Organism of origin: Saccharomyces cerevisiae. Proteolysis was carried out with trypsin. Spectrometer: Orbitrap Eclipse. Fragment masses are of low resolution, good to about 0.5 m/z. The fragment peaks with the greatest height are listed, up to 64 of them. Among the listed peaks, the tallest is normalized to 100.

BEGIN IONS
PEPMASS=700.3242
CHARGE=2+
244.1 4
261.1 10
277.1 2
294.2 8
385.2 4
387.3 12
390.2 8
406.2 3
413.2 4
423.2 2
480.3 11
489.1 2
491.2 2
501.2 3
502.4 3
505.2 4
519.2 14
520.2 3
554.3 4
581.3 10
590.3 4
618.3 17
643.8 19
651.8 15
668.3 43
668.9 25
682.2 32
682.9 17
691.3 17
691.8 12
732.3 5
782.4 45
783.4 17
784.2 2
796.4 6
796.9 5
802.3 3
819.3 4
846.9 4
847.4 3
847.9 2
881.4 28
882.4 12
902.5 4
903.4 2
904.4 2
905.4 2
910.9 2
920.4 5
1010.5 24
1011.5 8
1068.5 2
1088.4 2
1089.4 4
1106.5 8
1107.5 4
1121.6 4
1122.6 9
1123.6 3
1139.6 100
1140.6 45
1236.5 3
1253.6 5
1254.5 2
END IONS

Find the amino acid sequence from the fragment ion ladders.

With a charge of 2+, the precursor at m/z 700.3242 amounts to 1398.634 Da as a neutral molecule.

y series, C-terminal residue first, counted from water plus a proton (19.018):
y2 294.2: +275.2 = a gap that fits F + K/Q, or K/Q + M(+15.99) (order open)
y3 423.2: +129.0 = E
y4 480.3: +57.1 = G
y5 581.3: +101.0 = T
y6 668.3: +87.0 = S
y7 782.4: +114.1 = N
y8 881.4: +99.0 = V
y9 1010.5: +129.1 = E
y10 1139.6: +129.1 = E
Gap between the last y ion and the whole peptide (MH+): 260.0 = a gap that fits E + M, or F + L/I, or L/I + M(+15.99), or P + Y (order open)

b series, read from the N-terminus, starting from a proton (1.007):
b2 261.1: +260.1 = a gap that fits E + M, or F + L/I, or L/I + M(+15.99), or P + Y (order open)
b3 390.2: +129.1 = E
b4 519.2: +129.0 = E
b5 618.3: +99.1 = V
b6 732.3: +114.0 = N
b7 819.3: +87.0 = S
b8 920.4: +101.1 = T
b 1106.5: +186.1 = a gap that fits W, or A + D, or E + G, or S + V (order open)
b 1253.6: +147.1 = F
The gap from the last b ion to the whole peptide (MH+, less water) is 128.0, which corresponds to K/Q

These steps get as far as <gap 260.1>EEVNSTGEF(K/Q), leaving the gaps open.

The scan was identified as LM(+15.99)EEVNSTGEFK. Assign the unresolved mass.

The gap of 260.1 is LM(+15.99), calculated 260.119.
Peptide mass: 1398.634 Da (calculated).

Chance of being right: 99%
Annotated peaks: 294.2 (y2), 423.2 (y3), 480.3 (y4), 581.3 (y5), 668.3 (y6), 782.4 (y7), 881.4 (y8), 1010.5 (y9), 1139.6 (y10), 643.8 (y11^2+), 261.1 (b2), 390.2 (b3), 519.2 (b4), 618.3 (b5), 732.3 (b6), 819.3 (b7), 920.4 (b8), 1106.5 (b10), 1253.6 (b11), 277.1 (y2-NH3), 406.2 (y3-NH3), 1121.6 (y10-H2O), 244.1 (b2-NH3), 501.2 (b4-H2O), 802.3 (b7-NH3), 902.5 (b8-H2O), 1088.4 (b10-H2O), 1089.4 (b10-NH3), 1236.5 (b11-NH3), 491.2 (a4), 590.3 (a5), 691.3 (prec-H2O^2+), 520.2 (b4 isotope), 783.4 (y7 isotope), 882.4 (y8 isotope), 1011.5 (y9 isotope), 1107.5 (b10 isotope), 1140.6 (y10 isotope), 1254.5 (b11 isotope)